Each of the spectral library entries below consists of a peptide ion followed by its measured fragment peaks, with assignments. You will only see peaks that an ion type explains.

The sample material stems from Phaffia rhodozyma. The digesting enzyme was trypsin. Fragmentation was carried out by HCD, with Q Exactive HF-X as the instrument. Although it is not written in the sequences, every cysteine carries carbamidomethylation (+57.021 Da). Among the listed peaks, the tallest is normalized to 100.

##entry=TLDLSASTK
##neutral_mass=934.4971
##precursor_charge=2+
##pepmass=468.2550
M/Z;Int. %;label
129.102;6;y_1-H2O
130.086;1;y_1-NH3
147.113;4;y_1
187.144;100;a_2
197.128;1;b_2-H2O
201.123;3;internal LS
215.139;16;b_2
229.118;4;internal LD
230.150;1;y_2-H2O
248.160;6;y_2
298.139;2;internal DLS-H2O
312.155;1;b_3-H2O
316.150;2;internal DLS
330.166;8;b_3
335.192;10;y_3
387.187;1;internal DLSA
388.219;1;y_4-H2O
406.229;5;y_4
493.261;14;y_5
588.331;1;y_6-H2O
606.345;13;y_6
703.362;4;y_7-H2O
721.372;60;y_7
834.457;4;y_8
END
Posterior probability: 99%